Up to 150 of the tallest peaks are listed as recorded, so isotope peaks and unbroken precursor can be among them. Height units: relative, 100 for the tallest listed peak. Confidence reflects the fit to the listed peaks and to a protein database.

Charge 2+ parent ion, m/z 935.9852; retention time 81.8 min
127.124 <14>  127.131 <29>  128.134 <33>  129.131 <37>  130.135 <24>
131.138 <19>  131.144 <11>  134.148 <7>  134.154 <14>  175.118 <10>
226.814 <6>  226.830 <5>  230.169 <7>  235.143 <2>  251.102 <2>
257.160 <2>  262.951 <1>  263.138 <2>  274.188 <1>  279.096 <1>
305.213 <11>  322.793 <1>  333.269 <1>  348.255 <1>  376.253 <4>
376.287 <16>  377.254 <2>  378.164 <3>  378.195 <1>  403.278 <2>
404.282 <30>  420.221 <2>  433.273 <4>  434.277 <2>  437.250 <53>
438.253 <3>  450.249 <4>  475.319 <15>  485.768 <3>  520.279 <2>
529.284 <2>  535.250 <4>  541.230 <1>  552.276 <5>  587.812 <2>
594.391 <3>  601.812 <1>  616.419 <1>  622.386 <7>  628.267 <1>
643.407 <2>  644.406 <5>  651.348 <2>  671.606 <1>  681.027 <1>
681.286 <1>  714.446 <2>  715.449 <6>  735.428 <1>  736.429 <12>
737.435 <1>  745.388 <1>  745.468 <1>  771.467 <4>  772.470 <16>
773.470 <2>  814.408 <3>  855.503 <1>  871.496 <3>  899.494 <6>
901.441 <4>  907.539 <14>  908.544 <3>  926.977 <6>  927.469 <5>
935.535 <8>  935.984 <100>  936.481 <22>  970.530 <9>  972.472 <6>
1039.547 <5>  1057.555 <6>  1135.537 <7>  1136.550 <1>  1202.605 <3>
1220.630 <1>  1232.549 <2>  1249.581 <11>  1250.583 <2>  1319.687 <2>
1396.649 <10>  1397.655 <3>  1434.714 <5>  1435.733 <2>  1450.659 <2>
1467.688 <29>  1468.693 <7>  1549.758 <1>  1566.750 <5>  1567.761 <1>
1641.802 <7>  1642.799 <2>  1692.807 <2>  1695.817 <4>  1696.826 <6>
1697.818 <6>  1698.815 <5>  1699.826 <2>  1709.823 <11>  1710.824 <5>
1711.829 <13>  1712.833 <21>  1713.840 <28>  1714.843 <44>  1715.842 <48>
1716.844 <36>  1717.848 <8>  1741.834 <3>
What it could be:
* [TMTpro]-VAFNYASYVDYVR - very high
Calculated mass: 1869.9586 Da | Precursor mass error: -1.5 ppm | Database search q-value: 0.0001 | Protein: Bdellovibrio beta-sandwich domain-containing protein (Bd2715, Q6MJQ4) | Position in protein: 167-179
Marked peaks:
y1+: 175.118
y2+: 274.188
y3+: 437.250
y4+: 552.276
y5+: 651.348
y6+: 814.408
y7+: 901.441
y8+: 972.472
y9+: 1135.537
y10+: 1249.581
y11+: 1396.649
y12+: 1467.688
b1+: 404.282
b2+: 475.319
b3+: 622.386
b4+: 736.429
b5+: 899.494
b6+: 970.530
b7+: 1057.555
b8+: 1220.630
b9+: 1319.687
b10+: 1434.714
y2-NH3+: 257.160
y3-NH3+: 420.221
y4-NH3+: 535.250
y10-NH3+: 1232.549
y12-NH3+: 1450.659
b7-H2O+: 1039.547
b8-H2O+: 1202.605
a1+: 376.287
a3+: 594.391
a5+: 871.496
p-H2O++: 926.977
p++: 935.984
int(YV-CO): 235.143
int(SY): 251.102
int(YV): 263.138
int(DY): 279.096
int(YVD): 378.164
int(YVDY): 541.230
tag ion: 305.213
reporter: 127.124
reporter: 127.131
reporter: 128.134
reporter: 129.131
reporter: 130.135
reporter: 131.138
reporter: 131.144
reporter: 134.148
reporter: 134.154
y3+ isotope: 438.253
b4+ isotope: 737.435
p++ isotope: 936.481
y9+ isotope: 1136.550
y10+ isotope: 1250.583
y11+ isotope: 1397.655
y12+ isotope: 1468.693

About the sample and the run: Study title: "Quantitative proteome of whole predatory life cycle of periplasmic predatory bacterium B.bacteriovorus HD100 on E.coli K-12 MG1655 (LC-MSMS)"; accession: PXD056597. This sample is of Bdellovibrio bacteriovorus HD100 origin. Conditions of this sample: strain: HD100 and K-12 MG1655; material: cell pellet; genotype: wild type; medium: Ca/HEPES buffer. Proteolysis: trypsin. Analysis was carried out on Orbitrap Fusion Lumos.